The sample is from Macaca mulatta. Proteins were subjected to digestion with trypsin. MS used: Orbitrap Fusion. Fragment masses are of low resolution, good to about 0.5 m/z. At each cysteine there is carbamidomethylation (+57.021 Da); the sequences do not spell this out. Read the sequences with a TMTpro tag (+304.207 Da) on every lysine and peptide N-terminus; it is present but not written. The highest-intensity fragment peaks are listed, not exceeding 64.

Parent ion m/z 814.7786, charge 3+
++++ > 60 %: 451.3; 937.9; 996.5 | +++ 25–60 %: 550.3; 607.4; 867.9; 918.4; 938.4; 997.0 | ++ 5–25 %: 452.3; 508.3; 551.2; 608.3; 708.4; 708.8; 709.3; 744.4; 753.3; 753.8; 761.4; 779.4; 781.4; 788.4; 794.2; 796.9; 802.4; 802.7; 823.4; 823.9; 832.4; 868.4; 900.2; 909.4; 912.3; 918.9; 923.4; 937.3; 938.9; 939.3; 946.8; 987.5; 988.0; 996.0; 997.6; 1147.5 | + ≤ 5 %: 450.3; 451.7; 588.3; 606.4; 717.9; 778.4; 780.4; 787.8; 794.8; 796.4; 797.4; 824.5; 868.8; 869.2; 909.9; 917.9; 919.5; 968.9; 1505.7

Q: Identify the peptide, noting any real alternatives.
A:
#1 AVLDVSEEGTEASAATGVK | 0.99

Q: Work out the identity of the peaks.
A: y1 = 451.3 | y2 = 550.3 | y2 13C = 551.2 | b3 = 588.3 | y3 = 607.4 | y3 13C = 608.3 | y4 = 708.4 | b11-H2O²⁺ = 708.8 | b11²⁺ = 717.9 | b12-H2O²⁺ = 744.4 | b12²⁺ = 753.3 | y5-H2O = 761.4 | y5 = 779.4 | y5 13C = 780.4 | b13²⁺ = 796.9 | b5 = 802.4 | b14-H2O²⁺ = 823.4 | b15²⁺ = 867.9 | b16-H2O²⁺ = 909.4 | b16²⁺ = 918.4 | b17-H2O²⁺ or y7 = 937.9 | b18²⁺ = 996.5 | b8 = 1147.5 | b12 = 1505.7

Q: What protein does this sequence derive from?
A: Serpin domain-containing protein (EGK_18506, A0A5K1UMZ5), residues 386 to 404 (not unique: other genes encoding it, 1).